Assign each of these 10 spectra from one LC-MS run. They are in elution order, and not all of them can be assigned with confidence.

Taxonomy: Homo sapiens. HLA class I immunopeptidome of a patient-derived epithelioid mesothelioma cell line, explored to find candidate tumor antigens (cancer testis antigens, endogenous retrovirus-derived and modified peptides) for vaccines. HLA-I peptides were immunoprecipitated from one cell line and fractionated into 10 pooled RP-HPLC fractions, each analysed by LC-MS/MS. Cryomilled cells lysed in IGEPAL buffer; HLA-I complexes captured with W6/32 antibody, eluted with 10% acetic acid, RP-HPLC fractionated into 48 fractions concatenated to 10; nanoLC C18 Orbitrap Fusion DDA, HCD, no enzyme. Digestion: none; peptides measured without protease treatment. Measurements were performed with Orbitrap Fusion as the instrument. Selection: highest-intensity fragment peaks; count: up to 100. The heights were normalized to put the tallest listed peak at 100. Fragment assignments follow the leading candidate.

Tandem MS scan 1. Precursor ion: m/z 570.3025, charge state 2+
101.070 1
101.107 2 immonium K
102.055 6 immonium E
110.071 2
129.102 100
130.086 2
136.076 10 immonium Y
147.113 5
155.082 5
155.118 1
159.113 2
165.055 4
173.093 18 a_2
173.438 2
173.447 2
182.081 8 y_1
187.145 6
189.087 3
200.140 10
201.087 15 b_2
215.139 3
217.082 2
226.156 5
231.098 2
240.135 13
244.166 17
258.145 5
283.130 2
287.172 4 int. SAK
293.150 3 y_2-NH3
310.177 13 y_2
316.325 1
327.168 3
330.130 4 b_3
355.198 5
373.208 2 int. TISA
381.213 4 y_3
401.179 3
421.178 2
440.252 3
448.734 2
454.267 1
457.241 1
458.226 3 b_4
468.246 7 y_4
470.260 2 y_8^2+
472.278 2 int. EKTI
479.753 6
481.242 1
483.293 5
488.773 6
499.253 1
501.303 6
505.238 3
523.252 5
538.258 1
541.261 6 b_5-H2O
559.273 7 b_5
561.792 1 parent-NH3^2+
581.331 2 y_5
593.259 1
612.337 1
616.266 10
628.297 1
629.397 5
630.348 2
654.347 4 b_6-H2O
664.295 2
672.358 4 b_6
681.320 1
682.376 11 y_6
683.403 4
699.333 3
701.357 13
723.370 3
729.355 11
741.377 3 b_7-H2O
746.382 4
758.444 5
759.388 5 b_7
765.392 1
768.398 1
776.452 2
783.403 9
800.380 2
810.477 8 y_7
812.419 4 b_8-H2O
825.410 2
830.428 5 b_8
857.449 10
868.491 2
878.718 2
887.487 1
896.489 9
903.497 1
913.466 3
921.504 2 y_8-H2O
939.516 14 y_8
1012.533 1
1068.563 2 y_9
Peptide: AEEKTISAKY
Confidence in the match: high, 99%
Modified residues: none; Calculated monoisotopic mass: 1138.5870 Da; Precursor mass error: +3.0 ppm; Backbone bonds with an ion: 9 of 9; Species: Homo sapiens; Order not shown by the fragments: none

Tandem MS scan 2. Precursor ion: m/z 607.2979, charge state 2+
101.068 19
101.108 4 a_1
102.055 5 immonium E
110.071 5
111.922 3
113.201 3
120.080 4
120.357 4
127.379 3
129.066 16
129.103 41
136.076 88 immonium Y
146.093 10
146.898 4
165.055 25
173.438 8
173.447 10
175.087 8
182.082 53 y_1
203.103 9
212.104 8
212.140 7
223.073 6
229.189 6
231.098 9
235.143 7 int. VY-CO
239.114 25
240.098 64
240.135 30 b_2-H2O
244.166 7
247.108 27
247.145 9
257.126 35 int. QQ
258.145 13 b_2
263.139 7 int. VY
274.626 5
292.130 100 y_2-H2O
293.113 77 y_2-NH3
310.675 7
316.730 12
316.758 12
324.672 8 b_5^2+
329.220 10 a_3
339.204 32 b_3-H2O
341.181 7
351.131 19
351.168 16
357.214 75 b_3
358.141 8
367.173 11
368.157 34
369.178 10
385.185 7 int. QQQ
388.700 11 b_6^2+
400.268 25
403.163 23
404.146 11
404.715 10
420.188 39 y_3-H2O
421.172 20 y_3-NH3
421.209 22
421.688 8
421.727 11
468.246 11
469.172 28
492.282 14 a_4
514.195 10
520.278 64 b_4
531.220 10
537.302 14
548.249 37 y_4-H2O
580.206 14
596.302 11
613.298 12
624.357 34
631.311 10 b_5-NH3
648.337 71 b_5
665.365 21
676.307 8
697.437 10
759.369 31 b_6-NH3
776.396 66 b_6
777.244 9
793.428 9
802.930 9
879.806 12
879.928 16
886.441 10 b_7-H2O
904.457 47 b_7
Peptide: KEVYQQQQY
Confidence in the match: high, 99%
Modified residues: none; Calculated monoisotopic mass: 1212.5775 Da; Precursor mass error: +3.1 ppm; Backbone bonds with an ion: 7 of 8; Species: Homo sapiens; Order not shown by the fragments: K1-E2

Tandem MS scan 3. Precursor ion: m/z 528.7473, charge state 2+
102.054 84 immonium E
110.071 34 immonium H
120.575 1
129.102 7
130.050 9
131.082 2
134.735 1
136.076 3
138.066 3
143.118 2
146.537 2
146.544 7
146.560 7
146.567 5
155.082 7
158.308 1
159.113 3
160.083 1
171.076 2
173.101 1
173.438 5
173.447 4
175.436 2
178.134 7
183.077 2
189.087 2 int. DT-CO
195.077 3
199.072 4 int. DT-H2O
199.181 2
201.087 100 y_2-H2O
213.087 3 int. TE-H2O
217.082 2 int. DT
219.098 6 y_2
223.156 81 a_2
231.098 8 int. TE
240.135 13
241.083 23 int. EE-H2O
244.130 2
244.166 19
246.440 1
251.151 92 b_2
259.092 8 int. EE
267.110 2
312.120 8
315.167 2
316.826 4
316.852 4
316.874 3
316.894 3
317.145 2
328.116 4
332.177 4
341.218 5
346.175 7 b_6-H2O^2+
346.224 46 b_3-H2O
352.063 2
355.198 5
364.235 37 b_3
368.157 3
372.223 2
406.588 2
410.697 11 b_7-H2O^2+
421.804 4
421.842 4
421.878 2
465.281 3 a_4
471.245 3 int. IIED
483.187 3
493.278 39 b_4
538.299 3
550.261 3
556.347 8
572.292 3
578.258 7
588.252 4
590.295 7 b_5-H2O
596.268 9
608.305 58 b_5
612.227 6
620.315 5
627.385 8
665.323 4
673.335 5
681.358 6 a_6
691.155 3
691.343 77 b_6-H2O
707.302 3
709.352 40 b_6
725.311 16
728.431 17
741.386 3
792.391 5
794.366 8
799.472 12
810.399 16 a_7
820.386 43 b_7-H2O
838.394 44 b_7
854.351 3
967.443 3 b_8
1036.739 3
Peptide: HIIEDTEEA
Confidence in the match: high, 99%
Modified residues: none; Calculated monoisotopic mass: 1055.4771 Da; Precursor mass error: +2.8 ppm; Backbone bonds with an ion: 7 of 8; Species: Homo sapiens; Order not shown by the fragments: H1-I2

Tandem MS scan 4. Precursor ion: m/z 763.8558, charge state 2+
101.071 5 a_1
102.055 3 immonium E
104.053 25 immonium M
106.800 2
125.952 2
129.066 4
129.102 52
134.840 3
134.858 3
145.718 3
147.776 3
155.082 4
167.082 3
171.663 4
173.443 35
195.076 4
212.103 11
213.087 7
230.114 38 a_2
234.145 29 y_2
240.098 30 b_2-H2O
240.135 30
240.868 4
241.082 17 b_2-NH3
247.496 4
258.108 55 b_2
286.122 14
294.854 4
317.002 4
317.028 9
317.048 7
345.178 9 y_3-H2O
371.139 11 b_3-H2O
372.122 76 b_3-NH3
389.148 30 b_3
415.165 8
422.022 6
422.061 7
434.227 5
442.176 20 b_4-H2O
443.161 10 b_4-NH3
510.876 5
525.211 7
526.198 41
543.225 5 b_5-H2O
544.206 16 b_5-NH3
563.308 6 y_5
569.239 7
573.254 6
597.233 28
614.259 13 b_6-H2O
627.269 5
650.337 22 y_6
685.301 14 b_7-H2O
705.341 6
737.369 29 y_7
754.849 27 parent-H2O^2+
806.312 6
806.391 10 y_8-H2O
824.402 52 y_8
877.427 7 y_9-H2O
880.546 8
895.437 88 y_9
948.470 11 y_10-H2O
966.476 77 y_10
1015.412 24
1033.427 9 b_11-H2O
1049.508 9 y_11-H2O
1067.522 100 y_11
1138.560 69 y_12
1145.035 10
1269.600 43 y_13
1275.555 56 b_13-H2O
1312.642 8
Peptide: QEMATAASSSSLEKS
Confidence in the match: high, 99%
Modified residues: none; Calculated monoisotopic mass: 1525.6930 Da; Precursor mass error: +2.6 ppm; Backbone bonds with an ion: 10 of 14; Order not shown by the fragments: Q1-E2, S11-E13, K14-S15

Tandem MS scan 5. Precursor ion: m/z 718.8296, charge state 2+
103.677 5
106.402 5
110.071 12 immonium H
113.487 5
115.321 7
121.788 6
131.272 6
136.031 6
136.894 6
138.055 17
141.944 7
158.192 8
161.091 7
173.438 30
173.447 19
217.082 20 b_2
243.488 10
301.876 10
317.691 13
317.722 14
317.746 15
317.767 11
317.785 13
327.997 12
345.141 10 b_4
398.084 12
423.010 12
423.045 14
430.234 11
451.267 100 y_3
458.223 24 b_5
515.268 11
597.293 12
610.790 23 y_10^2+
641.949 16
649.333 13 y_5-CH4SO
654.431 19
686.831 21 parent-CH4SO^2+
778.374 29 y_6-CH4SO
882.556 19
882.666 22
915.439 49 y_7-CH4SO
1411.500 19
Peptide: SEAGLHEM[+15.9949]DIRY
Confidence in the match: medium, 70%

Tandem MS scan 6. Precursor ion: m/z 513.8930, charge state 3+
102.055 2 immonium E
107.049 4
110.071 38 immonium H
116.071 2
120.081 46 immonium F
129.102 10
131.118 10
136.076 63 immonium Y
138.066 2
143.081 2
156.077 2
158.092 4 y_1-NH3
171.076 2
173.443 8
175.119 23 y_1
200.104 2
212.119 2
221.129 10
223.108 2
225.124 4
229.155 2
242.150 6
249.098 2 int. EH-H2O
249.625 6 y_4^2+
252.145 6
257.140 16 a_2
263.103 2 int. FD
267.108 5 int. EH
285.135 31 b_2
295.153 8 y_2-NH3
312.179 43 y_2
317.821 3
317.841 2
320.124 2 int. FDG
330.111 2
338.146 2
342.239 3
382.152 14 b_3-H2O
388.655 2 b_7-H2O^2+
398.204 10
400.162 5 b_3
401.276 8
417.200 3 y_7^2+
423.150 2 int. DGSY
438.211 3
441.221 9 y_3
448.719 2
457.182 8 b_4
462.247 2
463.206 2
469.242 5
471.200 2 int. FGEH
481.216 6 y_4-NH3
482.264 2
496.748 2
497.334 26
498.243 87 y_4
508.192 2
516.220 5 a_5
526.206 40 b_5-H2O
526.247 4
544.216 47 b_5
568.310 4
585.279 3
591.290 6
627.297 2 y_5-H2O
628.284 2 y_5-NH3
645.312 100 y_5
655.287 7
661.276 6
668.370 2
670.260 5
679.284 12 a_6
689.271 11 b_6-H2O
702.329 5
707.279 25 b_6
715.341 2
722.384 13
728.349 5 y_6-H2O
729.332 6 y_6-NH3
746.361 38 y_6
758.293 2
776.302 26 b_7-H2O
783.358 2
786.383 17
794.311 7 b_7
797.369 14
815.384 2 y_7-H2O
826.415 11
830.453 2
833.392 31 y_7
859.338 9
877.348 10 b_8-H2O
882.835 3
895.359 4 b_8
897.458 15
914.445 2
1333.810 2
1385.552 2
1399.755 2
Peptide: HFDGSYSTFGEHR
Confidence in the match: high, 99%
Modified residues: none; Calculated monoisotopic mass: 1538.6539 Da; Precursor mass error: +2.2 ppm; Backbone bonds with an ion: 11 of 12; Species: Bos taurus; Order not shown by the fragments: H1-F2

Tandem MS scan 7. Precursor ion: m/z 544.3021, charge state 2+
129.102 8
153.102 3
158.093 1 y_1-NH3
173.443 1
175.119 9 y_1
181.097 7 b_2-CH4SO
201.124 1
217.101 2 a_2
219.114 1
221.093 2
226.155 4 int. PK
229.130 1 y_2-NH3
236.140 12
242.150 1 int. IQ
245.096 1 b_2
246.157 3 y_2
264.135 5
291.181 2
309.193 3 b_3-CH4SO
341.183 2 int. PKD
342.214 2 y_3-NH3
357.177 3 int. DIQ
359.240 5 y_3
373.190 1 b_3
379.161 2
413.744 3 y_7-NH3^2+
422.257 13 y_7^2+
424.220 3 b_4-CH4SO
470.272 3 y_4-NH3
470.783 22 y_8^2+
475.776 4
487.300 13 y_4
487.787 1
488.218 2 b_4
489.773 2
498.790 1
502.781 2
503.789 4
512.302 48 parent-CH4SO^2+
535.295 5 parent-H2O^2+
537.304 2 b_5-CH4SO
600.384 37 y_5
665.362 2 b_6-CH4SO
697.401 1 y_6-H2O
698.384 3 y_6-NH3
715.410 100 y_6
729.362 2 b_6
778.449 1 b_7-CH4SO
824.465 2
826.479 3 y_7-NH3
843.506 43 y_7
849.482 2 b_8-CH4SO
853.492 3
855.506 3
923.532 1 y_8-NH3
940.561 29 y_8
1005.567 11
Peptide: M[+15.9949]PKDIQLAR
Confidence in the match: high, 99%
Modified residues: oxidation on M1; Calculated monoisotopic mass: 1086.5856 Da; Precursor mass error: +3.8 ppm; Backbone bonds with an ion: 8 of 8; Order not shown by the fragments: none

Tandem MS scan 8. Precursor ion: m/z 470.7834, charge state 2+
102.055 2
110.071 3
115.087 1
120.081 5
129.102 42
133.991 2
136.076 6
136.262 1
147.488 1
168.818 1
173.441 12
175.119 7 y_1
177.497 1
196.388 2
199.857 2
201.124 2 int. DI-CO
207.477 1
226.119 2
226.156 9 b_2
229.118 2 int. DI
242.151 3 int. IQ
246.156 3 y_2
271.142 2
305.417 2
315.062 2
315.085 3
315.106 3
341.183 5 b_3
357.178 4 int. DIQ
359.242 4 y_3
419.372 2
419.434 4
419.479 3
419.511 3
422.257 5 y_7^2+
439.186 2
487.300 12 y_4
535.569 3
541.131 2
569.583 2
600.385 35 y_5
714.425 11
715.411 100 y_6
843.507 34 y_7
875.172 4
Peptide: PKDIQLAR
Confidence in the match: high, 98%
Modified residues: none; Calculated monoisotopic mass: 939.5502 Da; Precursor mass error: +2.2 ppm; Backbone bonds with an ion: 7 of 7; Order not shown by the fragments: none

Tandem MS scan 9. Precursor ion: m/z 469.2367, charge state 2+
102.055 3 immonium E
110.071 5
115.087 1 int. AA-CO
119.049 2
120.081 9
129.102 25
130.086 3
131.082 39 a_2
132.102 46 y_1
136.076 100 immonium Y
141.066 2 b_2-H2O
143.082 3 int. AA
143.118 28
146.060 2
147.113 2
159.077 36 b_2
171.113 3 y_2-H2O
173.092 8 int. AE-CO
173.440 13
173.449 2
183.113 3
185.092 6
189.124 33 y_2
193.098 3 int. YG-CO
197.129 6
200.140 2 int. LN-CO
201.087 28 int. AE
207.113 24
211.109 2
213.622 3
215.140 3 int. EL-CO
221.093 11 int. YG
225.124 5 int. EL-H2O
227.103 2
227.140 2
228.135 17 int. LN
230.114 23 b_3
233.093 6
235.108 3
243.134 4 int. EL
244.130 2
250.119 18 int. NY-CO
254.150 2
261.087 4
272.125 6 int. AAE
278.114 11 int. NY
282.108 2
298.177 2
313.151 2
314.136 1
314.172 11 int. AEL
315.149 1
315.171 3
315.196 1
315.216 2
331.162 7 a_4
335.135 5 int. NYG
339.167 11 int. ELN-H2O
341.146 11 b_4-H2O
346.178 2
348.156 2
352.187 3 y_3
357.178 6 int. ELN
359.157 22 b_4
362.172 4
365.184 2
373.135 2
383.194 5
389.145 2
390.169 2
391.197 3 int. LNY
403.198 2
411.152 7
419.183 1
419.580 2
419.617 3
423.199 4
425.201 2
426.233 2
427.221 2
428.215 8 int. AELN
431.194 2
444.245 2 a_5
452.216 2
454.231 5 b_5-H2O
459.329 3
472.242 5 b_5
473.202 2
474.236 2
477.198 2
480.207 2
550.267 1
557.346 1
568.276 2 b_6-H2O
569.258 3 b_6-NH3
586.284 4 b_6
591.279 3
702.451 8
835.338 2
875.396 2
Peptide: SAAELNYGL
Confidence in the match: high, 99%
Modified residues: none; Calculated monoisotopic mass: 936.4553 Da; Precursor mass error: +3.8 ppm; Backbone bonds with an ion: 7 of 8; Species: Homo sapiens; Order not shown by the fragments: S1-A2

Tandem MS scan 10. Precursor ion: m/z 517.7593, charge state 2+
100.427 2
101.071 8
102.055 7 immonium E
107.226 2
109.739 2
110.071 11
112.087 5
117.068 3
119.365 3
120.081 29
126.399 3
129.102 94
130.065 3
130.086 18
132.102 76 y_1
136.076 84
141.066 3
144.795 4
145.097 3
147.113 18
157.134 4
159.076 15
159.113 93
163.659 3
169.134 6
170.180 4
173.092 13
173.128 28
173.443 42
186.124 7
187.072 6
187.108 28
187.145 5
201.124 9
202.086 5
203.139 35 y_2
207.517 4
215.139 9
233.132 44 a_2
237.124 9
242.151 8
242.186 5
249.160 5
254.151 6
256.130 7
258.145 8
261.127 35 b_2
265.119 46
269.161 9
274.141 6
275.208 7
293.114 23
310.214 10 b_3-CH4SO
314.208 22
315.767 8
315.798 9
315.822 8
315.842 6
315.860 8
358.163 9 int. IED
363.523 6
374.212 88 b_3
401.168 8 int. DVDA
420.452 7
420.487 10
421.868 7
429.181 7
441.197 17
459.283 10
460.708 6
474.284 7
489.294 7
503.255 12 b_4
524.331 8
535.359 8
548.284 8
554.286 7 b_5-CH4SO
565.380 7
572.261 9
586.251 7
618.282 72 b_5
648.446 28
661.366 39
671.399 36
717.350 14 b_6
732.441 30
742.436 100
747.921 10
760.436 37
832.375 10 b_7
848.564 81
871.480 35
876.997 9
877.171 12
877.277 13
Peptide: M[+15.9949]LIEDVDAL
Confidence in the match: high, 99%
Modified residues: oxidation on M1; Calculated monoisotopic mass: 1033.5002 Da; Precursor mass error: +3.8 ppm; Backbone bonds with an ion: 7 of 8; Species: Homo sapiens; Order not shown by the fragments: M1-L2